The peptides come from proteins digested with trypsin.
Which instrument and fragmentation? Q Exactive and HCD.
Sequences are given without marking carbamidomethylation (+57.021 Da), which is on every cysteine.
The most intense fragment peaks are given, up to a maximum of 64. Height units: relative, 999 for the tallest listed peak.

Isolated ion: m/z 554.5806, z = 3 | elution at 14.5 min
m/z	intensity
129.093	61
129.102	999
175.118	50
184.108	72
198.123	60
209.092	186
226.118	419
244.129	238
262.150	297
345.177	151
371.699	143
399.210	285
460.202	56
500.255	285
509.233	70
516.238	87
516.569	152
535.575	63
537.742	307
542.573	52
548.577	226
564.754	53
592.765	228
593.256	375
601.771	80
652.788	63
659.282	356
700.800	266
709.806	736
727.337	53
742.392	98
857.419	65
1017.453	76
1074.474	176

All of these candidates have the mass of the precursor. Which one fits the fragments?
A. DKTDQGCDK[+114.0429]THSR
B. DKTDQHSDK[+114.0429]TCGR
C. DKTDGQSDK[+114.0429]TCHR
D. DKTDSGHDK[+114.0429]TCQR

Answer: A
Matched ions (b and y): 18 for A, 9 for B, 9 for C and 7 for D.

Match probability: 0.99
Peak labels: 175.118 is y(1); 226.118 is b(2)-H2O; 244.129 is b(2); 262.150 is y(2); 345.177 is b(3); 371.699 is y(5)^2+; 399.210 is y(3); 460.202 is b(4); 500.255 is y(4); 509.233 is y(7)^2+; 516.238 is y(12)^3+; 516.569 is y(12)^3+ isotope; 537.742 is y(8)^2+; 548.577 is prec-H2O^3+; 592.765 is y(9)-H2O^2+; 593.256 is y(9)-NH3^2+; 601.771 is y(9)^2+; 659.282 is y(10)^2+; 700.800 is b(11)^2+; 709.806 is y(11)^2+; 742.392 is y(5); 857.419 is y(6); 1017.453 is y(7); 1074.474 is y(8)